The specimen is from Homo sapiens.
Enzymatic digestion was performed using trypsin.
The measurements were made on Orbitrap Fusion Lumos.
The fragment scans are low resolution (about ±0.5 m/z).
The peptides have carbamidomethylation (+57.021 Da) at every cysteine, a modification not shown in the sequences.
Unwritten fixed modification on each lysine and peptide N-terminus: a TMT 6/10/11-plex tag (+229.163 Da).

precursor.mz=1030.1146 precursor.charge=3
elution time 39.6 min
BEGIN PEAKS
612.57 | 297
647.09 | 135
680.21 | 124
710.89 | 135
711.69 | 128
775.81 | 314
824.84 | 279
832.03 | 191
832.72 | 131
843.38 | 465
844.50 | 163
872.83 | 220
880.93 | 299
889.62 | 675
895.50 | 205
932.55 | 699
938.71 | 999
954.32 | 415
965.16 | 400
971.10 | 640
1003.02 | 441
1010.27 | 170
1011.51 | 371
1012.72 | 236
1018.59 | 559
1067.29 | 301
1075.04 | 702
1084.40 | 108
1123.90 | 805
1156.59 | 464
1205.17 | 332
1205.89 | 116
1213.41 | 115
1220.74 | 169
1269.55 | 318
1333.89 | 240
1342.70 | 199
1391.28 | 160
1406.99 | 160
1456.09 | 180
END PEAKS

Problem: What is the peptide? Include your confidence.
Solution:
  TDRLEHLES[Phospho]QELDEQIYQEDEC (confidence 99%)

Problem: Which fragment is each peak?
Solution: 680.21 y5; 843.38 y6; 1084.40 y8; 1213.41 y9; 612.57 b8^2+; 824.84 b11^2+; 880.93 b12^2+; 938.71 b13^2+; 1003.02 b14^2+; 1067.29 b15^2+; 1123.90 b16^2+; 1205.17 b17^2+; 1269.55 b18^2+; 1333.89 b19^2+; 1391.28 b20^2+; 1456.09 b21^2+; 971.10 b21^3+; 647.09 b9-H3PO4^2+; 710.89 b10-H3PO4^2+; 775.81 b11-H3PO4^2+; 832.03 b12-H3PO4^2+; 954.32 b14-H3PO4^2+; 1075.04 b16-H3PO4^2+; 1406.99 b21-H3PO4^2+; 889.62 b13-H3PO4^2+ or b19^3+

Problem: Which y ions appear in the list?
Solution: y5, y6, y8 and y9.

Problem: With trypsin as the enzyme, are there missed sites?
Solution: 1 missed: after R3.